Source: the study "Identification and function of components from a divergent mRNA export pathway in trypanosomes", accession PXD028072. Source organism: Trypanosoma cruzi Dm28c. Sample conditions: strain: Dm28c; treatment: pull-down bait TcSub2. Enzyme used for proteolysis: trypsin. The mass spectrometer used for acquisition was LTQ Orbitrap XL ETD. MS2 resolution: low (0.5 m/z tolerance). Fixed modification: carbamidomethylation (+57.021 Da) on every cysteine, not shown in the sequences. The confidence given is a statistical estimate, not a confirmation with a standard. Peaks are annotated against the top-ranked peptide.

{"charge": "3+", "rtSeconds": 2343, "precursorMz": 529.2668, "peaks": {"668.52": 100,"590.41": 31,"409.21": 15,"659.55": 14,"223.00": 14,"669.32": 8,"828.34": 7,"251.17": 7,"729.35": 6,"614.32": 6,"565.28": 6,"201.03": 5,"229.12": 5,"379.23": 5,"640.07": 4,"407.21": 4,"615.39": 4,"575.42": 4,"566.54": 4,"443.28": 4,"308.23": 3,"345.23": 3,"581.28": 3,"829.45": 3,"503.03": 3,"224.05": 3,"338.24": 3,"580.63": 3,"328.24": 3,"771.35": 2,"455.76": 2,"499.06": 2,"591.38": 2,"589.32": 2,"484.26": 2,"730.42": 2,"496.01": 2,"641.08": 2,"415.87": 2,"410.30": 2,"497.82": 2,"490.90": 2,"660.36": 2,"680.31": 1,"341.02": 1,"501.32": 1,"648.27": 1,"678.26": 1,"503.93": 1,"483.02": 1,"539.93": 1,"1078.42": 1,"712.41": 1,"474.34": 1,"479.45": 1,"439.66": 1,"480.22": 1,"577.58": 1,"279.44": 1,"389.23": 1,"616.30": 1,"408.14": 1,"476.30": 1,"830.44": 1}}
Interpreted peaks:
338.24 y2 +YR
409.21 y3 +A
565.28 y5 +GV
590.41 y10 2+
640.07 y11 2+ +V
668.52 y12 2+ +G
251.17 b2 +SY
308.23 b3 +G
407.21 b4 +V
659.55 y12-H2O 2+
223.00 a2
379.23 a4
408.14 b4 isotope
410.30 y3 isotope
Candidate sequences:
1. SYGVLKEEDGVAYR (very high, 99%)
Chemical formula: C70H108N18O24
Theoretical neutral mass: 1584.7784 Da
Intensity explained: 63%
Backbone bonds with an ion: 6 of 13
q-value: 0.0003
Observed mass: 1584.779 Da